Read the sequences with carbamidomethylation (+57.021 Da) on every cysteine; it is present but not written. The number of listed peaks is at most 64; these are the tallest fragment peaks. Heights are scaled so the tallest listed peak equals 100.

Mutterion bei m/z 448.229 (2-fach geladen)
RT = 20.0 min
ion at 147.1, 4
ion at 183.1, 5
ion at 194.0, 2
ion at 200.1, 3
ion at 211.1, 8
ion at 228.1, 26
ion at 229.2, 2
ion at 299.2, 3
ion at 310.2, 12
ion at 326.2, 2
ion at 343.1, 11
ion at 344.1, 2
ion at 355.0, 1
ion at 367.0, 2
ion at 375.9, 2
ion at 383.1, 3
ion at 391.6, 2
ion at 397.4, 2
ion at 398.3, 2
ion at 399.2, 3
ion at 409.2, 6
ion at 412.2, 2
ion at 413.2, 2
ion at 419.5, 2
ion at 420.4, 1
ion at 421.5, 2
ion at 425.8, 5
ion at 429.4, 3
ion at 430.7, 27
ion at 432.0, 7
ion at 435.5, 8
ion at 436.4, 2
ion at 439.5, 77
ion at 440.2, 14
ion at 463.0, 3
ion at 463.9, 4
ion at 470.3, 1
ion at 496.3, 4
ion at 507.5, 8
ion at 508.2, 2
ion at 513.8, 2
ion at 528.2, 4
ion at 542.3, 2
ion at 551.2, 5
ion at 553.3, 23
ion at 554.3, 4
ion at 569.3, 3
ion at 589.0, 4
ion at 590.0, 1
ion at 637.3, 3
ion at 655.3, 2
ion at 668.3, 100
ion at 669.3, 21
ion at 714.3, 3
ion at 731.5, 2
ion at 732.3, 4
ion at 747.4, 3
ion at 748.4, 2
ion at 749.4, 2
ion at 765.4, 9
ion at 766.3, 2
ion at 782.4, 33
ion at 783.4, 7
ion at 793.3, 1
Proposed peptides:
1. LNDGSVYK (very high)
Mods: none
Calculated mass: 894.4447 Da
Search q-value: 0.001
Measured neutral mass: 894.443 Da
Assigned peaks:
| m/z | ion |
|---|---|
| 147.1 | y1 |
| 310.2 | y2 |
| 409.2 | y3 |
| 496.3 | y4 |
| 553.3 | y5 |
| 668.3 | y6 |
| 782.4 | y7 |
| 228.1 | b2 |
| 343.1 | b3 |
| 765.4 | y7-NH3 |
| 211.1 | b2-NH3 |
| 383.1 | b4-NH3 |
| 569.3 | b6-NH3 |
| 732.3 | b7-NH3 |
| 200.1 | a2 |
| 439.5 | prec-H2O++ |
| 554.3 | y5 M+1 |
| 669.3 | y6 M+1 |
| 766.3 | y7-NH3 M+1 |
| 783.4 | y7 M+1 |

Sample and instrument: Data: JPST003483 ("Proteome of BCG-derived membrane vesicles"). Taxon: Mycobacterium tuberculosis variant bovis BCG. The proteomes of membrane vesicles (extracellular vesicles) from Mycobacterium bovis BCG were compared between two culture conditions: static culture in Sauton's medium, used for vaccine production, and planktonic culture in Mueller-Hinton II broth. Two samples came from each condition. Sample details: strain: BCG; material: membrane vesicles; extract: SDS-PAGE in-gel tryptic digest. The protease here was trypsin. Note that the instrument was LTQ Orbitrap Velos Pro. Fragment m/z values are accurate only to about 0.5.